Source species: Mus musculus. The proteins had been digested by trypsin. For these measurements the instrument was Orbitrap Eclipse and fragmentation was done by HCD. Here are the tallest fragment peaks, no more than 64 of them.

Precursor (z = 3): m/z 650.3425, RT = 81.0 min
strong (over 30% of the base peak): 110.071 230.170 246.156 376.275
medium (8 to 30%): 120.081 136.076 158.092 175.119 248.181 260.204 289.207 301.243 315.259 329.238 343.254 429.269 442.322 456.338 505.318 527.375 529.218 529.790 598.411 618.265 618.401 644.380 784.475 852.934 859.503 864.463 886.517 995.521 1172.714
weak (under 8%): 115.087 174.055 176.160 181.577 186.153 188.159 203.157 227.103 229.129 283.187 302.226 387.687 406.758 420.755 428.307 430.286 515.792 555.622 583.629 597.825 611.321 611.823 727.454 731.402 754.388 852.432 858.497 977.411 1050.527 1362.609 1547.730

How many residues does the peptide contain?
15 residues long.

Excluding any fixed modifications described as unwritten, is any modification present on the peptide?
Yes, list a TMT 6/10/11-plex tag on the N-terminus and carbamidomethylation on C12.

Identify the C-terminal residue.
R (arginine).

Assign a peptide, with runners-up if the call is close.
(+229.16)-LLAAEGLYDRPC(+57.02)DAR
Reliability: 99%

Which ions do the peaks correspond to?
ion	m/z
y1	175.119
y2	246.156
y5	618.265
y6^2	387.687
b1	343.254
b2	456.338
b3	527.375
b4	598.411
b5	727.454
b6	784.475
b13^2	852.432
y1-NH3	158.092
y2-NH3	229.129
a1	315.259
int(DRPC(+57.02))	529.218
Imm-Y	136.076
tag ion	230.170

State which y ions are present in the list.
y1, y2, y5 and y6.

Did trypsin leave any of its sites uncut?
Zero.